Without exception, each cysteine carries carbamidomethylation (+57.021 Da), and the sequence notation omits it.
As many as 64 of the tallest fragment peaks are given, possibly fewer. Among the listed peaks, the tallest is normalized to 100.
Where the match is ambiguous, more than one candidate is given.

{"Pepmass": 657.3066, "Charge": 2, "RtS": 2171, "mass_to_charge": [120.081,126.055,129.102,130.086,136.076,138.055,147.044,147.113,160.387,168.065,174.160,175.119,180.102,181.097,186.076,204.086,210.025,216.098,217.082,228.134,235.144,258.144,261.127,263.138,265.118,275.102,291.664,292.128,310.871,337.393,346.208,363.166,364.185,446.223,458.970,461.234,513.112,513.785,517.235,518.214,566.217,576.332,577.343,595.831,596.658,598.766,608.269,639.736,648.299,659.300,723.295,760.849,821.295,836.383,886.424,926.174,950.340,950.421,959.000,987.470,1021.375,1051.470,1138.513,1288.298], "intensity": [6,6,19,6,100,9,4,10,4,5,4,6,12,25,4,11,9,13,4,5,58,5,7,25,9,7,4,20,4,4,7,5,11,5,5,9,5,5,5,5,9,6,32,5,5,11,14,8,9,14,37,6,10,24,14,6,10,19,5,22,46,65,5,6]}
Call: VYTNLDM[+15.9949]DAQK (low) or VYTNIDM[+15.9949]DAQK (low)
Observed mass: 1312.599 Da
Fragment assignments (top candidate): 129.10: y1-H2O; 130.09: y1-NH3; 136.08: Imm-Y; 147.11: y1; 216.10: internal-TN; 228.13: internal-NL; 235.14: a2; 258.14: y2-NH3; 263.14: b2; 265.12: internal-YT; 346.21: y3; 364.19: b3; 461.23: y4; 517.24: y9-H2O 2+; 598.77: y10-H2O 2+; 608.27: y5; 648.30: parent-H2O 2+; 659.30: y6-CH4SO; 723.30: y6; 836.38: y7; 886.42: y8-CH4SO; 950.42: y8; 987.47: y9-CH4SO; 1051.47: y9

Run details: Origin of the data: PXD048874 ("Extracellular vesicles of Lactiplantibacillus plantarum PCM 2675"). Proteins carried in extracellular vesicles of the probiotic Lactiplantibacillus plantarum PCM 2675 were identified by shotgun proteomics. Vesicles were isolated from cells grown on MRS agar, and two biological replicates were analysed; there is no comparison group in this dataset. Recorded for this sample: organism: Lactiplantibacillus plantarum; strain: PCM 2675; material: extracellular vesicles; medium: MRS agar. Protein cleavage by trypsin. Acquisition instrument: Q Exactive HF.